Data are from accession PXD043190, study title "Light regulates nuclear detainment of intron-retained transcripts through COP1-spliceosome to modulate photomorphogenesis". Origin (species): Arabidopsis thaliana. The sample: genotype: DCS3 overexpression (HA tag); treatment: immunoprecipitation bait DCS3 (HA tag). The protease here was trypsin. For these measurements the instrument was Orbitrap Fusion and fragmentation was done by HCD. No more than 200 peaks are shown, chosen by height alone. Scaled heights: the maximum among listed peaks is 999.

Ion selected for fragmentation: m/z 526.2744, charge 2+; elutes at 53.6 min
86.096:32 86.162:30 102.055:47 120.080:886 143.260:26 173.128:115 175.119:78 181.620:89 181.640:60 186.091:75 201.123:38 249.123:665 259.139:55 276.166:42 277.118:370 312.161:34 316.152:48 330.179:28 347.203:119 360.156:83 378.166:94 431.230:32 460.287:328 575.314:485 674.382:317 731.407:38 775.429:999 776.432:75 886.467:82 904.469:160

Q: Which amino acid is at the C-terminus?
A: R (arginine).

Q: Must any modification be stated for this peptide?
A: None.

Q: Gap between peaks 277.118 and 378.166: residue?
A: The residue matching the gap of 101.048 is threonine (T), residue mass 101.048.

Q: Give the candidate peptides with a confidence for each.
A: FETVDLATR
Confidence: 0.99

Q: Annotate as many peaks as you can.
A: imm(L/I) 86.10, imm(E) 102.06, imm(F) 120.08, internal-TV-CO 173.13, y1 175.12, internal-TV 201.12, a2 249.12, y2-NH3 259.14, y2 276.17, b2 277.12, internal-TVD 316.15, y3-NH3 330.18, y3 347.20, b3-H2O 360.16, b3 378.17, y4 460.29, y5 575.31, y6 674.38, y7 775.43, y7 isotope 776.43, y8-H2O 886.47, y8 904.47